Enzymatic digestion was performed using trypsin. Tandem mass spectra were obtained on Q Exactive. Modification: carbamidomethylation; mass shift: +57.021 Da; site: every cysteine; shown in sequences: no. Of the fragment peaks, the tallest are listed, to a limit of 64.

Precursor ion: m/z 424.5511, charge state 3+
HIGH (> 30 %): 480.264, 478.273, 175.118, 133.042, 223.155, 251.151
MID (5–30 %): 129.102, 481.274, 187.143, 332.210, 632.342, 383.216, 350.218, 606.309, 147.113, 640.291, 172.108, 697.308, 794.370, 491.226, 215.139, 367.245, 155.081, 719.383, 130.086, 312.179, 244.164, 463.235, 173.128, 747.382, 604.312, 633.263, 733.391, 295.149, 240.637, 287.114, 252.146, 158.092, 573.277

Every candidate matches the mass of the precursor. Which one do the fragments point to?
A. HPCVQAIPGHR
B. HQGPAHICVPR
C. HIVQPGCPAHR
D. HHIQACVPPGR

Best fit: C
Ion types: b and y; matched: 2 for A, 1 for B, 12 for C and 1 for D.

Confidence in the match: secure
Assigned peaks: 133.042 C(cam) immonium, 155.081 int PG, 158.092 y1-NH3, 175.118 y1, 223.155 a2, 240.637 y4++, 251.151 b2, 295.149 y2-NH3, 312.179 y2, 332.210 b3-H2O, 350.218 b3, 383.216 y3, 463.235 y4-NH3, 478.273 b4, 480.264 y4, 632.342 b6, 640.291 y5, 697.308 y6, 794.370 y7